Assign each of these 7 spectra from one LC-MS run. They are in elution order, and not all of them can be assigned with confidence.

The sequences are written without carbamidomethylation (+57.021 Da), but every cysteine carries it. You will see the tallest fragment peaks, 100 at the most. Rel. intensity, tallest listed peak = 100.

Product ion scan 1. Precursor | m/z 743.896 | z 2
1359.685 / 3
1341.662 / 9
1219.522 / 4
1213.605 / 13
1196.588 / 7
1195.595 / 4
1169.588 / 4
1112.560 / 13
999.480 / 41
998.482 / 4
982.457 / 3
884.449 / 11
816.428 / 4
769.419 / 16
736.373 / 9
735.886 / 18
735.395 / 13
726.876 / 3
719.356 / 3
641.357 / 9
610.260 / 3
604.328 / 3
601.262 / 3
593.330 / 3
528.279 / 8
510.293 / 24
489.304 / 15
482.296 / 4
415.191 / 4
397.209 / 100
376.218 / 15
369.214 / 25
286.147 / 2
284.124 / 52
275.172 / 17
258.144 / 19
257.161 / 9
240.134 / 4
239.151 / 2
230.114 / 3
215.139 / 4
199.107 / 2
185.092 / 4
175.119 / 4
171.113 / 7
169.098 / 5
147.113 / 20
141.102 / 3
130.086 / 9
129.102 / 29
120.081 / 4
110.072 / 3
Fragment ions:
147.113	y1 +K
275.172	y2 +Q
376.218	y3 +T
489.304	y4 +L
604.328	y5 +D
286.147	b2 +RE
415.191	b3 +E
528.279	b4 +L
641.357	b5 +L
769.419	b6 +Q
998.482	b8 +ND
129.102	y1-H2O
130.086	y1-NH3
257.161	y2-H2O
258.144	y2-NH3
1195.595	b10-NH3
735.395	p-NH3++
ID: REELLQNDLTQK
Confidence in the match: 99%
Other candidates: none in contention
Matched intensity: 33% | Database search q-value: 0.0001 | Taxon: Myxococcus xanthus

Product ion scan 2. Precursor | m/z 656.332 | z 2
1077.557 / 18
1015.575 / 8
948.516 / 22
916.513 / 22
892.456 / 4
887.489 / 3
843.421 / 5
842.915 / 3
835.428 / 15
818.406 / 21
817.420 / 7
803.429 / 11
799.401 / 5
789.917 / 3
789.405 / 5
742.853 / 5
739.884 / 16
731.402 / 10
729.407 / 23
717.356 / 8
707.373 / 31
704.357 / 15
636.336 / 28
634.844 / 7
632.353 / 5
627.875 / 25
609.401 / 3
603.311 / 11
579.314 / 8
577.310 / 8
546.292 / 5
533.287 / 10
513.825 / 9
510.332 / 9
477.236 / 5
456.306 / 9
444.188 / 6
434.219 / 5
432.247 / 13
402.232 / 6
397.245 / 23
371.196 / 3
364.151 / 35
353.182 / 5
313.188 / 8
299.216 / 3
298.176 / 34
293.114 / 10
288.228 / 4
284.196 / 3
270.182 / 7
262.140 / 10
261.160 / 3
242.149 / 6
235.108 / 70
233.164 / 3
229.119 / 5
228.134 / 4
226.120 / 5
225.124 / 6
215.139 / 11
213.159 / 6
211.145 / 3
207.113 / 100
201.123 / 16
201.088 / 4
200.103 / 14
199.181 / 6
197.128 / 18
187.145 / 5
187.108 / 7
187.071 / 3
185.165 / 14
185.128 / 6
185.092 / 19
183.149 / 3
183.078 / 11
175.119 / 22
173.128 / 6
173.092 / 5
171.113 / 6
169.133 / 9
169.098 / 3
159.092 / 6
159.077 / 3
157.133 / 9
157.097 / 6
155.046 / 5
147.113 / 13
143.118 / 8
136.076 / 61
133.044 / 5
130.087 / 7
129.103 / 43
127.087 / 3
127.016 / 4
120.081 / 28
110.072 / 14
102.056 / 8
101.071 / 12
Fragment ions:
147.113	y1 +K
262.140	y2 +D
432.247	y4 +GL
579.314	y5 +F
636.336	y6 +G
707.373	y7 +A
835.428	y8 +Q
948.516	y9 +I
1077.557	y10 +E
235.108	b2 +AY
364.151	b3 +E
477.236	b4 +I
129.103	y1-H2O
130.087	y1-NH3
817.420	y8-H2O
818.406	y8-NH3
207.113	a2
143.118	internal GL-CO
171.113	internal GL
200.103	internal QA
201.123	internal LD-CO
229.119	internal LD
242.149	internal IQ
293.114	internal YE
313.188	internal IQA
101.071	Q immonium
102.056	E immonium
120.081	F immonium
136.076	Y immonium
ID: AYEIQAGFGLDK
Confidence in the match: 99%
Other candidates: none in contention
Matched intensity: 52% | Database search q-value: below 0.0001 | Taxon: Myxococcus xanthus

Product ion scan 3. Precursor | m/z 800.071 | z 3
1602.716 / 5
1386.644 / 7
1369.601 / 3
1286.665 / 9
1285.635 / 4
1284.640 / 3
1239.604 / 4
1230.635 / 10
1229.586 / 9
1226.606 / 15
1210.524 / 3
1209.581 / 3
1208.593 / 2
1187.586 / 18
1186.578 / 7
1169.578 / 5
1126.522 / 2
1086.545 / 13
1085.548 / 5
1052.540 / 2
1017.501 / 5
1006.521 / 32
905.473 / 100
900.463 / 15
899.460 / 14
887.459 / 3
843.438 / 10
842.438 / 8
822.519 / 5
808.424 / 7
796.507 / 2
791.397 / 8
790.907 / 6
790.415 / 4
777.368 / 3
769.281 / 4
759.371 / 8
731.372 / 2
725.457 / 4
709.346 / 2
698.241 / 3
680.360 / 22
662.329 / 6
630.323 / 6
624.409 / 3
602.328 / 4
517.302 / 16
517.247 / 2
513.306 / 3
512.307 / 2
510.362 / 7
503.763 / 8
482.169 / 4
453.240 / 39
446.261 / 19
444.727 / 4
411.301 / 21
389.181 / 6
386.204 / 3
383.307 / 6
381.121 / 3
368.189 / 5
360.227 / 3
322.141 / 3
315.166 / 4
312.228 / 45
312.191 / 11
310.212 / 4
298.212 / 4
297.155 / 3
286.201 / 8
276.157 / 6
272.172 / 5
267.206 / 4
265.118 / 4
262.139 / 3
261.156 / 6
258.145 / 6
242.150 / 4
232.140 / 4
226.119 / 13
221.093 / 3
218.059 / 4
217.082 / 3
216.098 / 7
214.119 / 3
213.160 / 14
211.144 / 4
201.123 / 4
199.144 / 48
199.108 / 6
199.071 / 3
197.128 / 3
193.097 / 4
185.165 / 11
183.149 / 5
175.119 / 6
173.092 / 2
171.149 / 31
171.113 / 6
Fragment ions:
276.157	y2 +EK
446.261	y4 +GL
517.302	y5 +A
680.360	y6 +Y
808.424	y7 +Q
905.473	y8 +P
453.240	y8++
1006.521	y9 +T
503.763	y9++
1169.578	y10 +Y
1226.606	y11 +G
1386.644	y12 +C
1602.716	y14 +SE
199.144	b2 +VV
312.228	b3 +L
411.301	b4 +V
510.362	b5 +V
624.409	b6 +N
725.457	b7 +T
796.507	b8 +A
258.145	y2-H2O
790.415	y7-H2O
791.397	y7-NH3
887.459	y8-H2O
444.727	y8-NH3++
1208.593	y11-H2O
1209.581	y11-NH3
1369.601	y12-NH3
171.149	a2
171.113	internal GL
173.092	internal TA
185.165	internal VL-CO
193.097	internal GY-CO
199.071	internal SE-H2O
213.160	internal VL
214.119	internal VN
216.098	internal NT
217.082	internal SE
218.059	internal CG
221.093	internal GY
226.119	internal PQ
242.150	internal AGL
265.118	internal YT
297.155	internal VNT-H2O
315.166	internal VNT
322.141	internal GYT
381.121	internal CGY
386.204	internal VNTA
389.181	internal PQY
482.169	internal CGYT
630.323	internal PQYAGL
ID: VVLVVNTASECGYTPQYAGLEK
Confidence in the match: 99%
Other candidates: none in contention
Matched intensity: 68% | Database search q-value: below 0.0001 | Taxon: Myxococcus xanthus
Likely interfering peptide: TPIVTWGPGEEALAR/2 at m/z 798.93, with y1 175.119, b2 199.108, b3 312.191, b5 512.307, y8 842.438, y9 899.460, y11 1186.578

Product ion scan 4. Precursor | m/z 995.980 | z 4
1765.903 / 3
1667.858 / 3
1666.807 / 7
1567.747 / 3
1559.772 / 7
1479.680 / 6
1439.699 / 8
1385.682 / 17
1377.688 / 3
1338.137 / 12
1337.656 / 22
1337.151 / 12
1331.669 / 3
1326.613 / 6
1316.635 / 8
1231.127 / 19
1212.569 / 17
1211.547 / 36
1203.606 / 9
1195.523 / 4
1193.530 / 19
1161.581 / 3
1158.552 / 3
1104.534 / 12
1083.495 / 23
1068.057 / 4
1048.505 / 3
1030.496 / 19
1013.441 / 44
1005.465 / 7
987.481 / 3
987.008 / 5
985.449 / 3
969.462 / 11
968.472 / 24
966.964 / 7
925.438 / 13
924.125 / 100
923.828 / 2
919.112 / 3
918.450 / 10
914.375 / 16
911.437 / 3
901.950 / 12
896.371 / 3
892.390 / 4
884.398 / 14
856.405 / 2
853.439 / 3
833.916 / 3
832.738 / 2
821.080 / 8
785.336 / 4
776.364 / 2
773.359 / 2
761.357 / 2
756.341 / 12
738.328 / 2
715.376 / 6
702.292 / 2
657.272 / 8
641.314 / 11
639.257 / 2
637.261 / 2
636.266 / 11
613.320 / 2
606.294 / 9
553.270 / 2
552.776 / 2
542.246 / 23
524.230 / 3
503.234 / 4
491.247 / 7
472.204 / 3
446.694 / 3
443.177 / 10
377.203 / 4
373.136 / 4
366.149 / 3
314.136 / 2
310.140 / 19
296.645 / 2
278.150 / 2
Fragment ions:
377.203	y3 +TEK
491.247	y4 +N
911.437	y8
968.472	y9 +G
1083.495	y10 +D
606.294	y11++ +K
1326.613	y12 +D
1439.699	y13 +L
1567.747	y14 +Q
1666.807	y15 +V
833.916	y15++
1765.903	y16 +V
1068.057	y19++ +QQL
1231.127	y22++ +PND
821.080	y22+++
1337.151	y24++ +PD
1385.682	y25++ +P
924.125	y25+++
542.246	b5
641.314	b6 +V
756.341	b7 +D
884.398	b8 +Q
1013.441	b9 +E
1211.547	b11 +PT
524.230	b5-H2O
738.328	b7-H2O
1193.530	b11-H2O
613.320	a6
856.405	a8
985.449	a9
310.140	internal PPD
314.136	internal PDT
373.136	internal DQE
443.177	internal PDTE
472.204	internal EVDQ
636.266	internal PPDPND
657.272	internal PDTEVD
1337.656	y24++ 13C
ID: VPDTEVDQEPTPPDPNDQQLVVQLDKDGGYSINTEK
Confidence in the match: 98%
Other candidates: none in contention
Matched intensity: 67% | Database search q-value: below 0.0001 | Taxon: Myxococcus xanthus
Likely interfering peptide: MAYFYGTQPSMPDGTLGR/2 at m/z 996.45, with b3 366.149, y7 715.376, y10 1030.496, y11 1158.552, y13 1316.635

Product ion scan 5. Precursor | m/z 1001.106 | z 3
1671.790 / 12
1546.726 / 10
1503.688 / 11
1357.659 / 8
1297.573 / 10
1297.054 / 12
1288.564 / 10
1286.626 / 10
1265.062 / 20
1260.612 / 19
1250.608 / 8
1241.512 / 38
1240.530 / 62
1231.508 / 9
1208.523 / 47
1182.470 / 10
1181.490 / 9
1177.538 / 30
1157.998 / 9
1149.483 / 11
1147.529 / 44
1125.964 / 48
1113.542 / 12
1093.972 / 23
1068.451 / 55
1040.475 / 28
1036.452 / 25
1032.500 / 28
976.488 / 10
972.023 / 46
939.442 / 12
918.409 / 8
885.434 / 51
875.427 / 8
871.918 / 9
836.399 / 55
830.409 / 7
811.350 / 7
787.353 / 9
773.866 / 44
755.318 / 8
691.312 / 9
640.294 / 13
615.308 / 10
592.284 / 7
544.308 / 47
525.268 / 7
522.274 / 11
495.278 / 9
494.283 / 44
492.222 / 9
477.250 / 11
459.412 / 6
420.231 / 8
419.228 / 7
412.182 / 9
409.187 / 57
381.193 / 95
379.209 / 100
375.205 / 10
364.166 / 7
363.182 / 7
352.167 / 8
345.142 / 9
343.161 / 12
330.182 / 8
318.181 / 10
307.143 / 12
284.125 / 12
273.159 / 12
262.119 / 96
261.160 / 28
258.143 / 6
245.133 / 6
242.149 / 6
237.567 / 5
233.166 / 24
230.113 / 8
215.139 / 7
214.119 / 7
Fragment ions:
379.209	y3 +GFR
755.318	y6 +NM[Oxidation]D
939.442	y8 +AI
1040.475	y9 +T
1177.538	y10 +H
811.350	y13++ +FCH
918.409	y15++ +DV
1068.451	y19++
1125.964	y20++ +D
1240.530	y22++ +TQ
1297.054	y23++ +I
262.119	b3 +GFG
409.187	b4 +F
522.274	b5 +I
691.312	y6-CH4SO
976.488	y9-CH4SO
1113.542	y10-CH4SO
1250.608	y11-CH4SO
1297.573	y11-NH3
1036.452	y19-CH4SO++
1093.972	y20-CH4SO++
1181.490	y21-NH3++
1208.523	y22-CH4SO++
1231.508	y22-H2O++
1265.062	y23-CH4SO++
1288.564	y23-NH3++
1149.483	b12-NH3
381.193	a4
318.181	internal GFI
345.142	internal TQD
352.167	internal FGF
419.228	internal GFIT
ID: GFGFITQDGGGEDVFCHHTAINM[Oxidation]DGFR
Confidence in the match: 60%
Other candidates: GFGFLTQDGGGEDVFCHHTAINM[Oxidation]DGFR (30%)
The sequence fits with Ile and with Leu.

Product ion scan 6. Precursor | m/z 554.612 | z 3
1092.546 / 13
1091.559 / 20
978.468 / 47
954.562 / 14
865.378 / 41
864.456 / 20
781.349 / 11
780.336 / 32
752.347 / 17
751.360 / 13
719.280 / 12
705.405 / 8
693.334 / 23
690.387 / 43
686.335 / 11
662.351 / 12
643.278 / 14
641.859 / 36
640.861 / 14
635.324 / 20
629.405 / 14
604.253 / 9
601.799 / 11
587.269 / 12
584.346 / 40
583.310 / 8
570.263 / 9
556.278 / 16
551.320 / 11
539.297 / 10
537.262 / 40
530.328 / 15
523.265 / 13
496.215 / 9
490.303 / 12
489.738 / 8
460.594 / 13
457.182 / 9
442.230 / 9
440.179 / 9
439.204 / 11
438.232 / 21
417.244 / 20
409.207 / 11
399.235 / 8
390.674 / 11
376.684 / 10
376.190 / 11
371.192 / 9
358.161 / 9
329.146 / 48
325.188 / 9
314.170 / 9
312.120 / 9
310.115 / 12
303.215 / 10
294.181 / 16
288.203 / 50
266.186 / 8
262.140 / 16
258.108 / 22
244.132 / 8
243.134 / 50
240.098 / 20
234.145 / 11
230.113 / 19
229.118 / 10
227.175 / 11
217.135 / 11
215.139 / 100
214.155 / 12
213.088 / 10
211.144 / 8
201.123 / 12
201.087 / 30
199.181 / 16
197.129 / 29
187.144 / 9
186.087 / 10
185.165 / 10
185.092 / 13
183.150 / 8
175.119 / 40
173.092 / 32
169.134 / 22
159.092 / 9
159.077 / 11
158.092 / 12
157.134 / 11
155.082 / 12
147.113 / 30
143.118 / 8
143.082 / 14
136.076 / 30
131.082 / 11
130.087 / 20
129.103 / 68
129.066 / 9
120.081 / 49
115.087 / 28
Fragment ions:
147.113	y1 +K
262.140	y2 +D
409.207	y3 +F
556.278	y4 +F
693.334	y5 +H
865.378	y7 +GD
978.468	y8 +L
489.738	y8++
1091.559	y9 +I
243.134	b2 +LE
314.170	b3 +A
129.103	y1-H2O
130.087	y1-NH3
244.132	y2-H2O
601.799	y10-NH3++
215.139	a2
310.115	internal GDH
329.146	internal AEQ
371.192	internal EQI
442.230	internal AEQI
457.182	internal GDHF
120.081	F immonium
ID: LEAEQILGDHFFDK
Confidence in the match: 99%
Other candidates: none in contention
Matched intensity: 33% | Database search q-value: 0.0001 | Taxon: Myxococcus xanthus
Likely interfering peptide: TQLDEVLGQQIGFSK/3 at m/z 554.96, with b2 230.113, y2 234.145, y4 438.232, y5 551.320, b5 587.269, b6 686.335, y8 864.456

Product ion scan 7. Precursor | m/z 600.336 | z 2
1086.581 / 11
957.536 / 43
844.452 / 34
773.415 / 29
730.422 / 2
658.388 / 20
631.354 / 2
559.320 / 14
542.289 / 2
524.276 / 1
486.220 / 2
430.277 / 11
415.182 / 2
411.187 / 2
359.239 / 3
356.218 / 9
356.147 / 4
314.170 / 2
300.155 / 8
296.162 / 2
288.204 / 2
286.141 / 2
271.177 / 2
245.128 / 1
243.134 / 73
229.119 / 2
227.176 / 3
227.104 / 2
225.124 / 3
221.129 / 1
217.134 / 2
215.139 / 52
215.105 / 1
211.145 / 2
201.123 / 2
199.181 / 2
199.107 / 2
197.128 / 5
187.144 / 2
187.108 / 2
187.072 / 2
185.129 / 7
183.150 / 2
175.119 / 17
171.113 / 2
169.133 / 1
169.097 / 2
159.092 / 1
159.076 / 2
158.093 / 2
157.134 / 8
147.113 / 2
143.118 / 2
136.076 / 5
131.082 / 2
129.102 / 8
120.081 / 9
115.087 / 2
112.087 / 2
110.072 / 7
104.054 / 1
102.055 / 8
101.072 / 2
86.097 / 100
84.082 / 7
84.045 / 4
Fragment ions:
175.119	y1 +R
288.204	y2 +L
359.239	y3 +A
430.277	y4 +A
559.320	y5 +E
658.388	y6 +V
773.415	y7 +D
844.452	y8 +A
957.536	y9 +L
1086.581	y10 +E
243.134	b2 +IE
356.218	b3 +L
158.093	y1-NH3
271.177	y2-NH3
225.124	b2-H2O
524.276	b5-H2O
215.139	a2
157.134	internal LA-CO
159.076	internal AD-CO
185.129	internal LA
187.072	internal AD
201.123	internal VE-CO
229.119	internal VE
286.141	internal ADV
296.162	internal ELA-H2O
300.155	internal LAD
314.170	internal ELA
415.182	internal ADVE
84.045	E-H2O immonium
86.097	L/I immonium
102.055	E immonium
112.087	R-NH3 immonium
ID: IELADVEAALR
Confidence in the match: 98%
Other candidates: none in contention
Matched intensity: 84% | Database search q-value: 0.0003 | Taxon: Myxococcus xanthus

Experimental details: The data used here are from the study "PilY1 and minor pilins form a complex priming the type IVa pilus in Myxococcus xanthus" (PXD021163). The specimen is from Myxococcus xanthus DK 1622. The study asks how PilY1 and four minor pilins contribute to type IVa pilus extension in Myxococcus xanthus. Label-free proteomics was used on whole-cell extracts of cells grown on CTT agar and on pull-downs of tagged PilY1.3 or PilW3 against tagged GFP controls, to find interaction partners within the pilus machine. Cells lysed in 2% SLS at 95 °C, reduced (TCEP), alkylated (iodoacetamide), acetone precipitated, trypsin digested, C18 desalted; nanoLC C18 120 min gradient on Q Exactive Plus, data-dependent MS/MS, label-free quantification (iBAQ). Recorded for this sample: strain: DK1622 derivative. Proteins were cut into peptides with trypsin.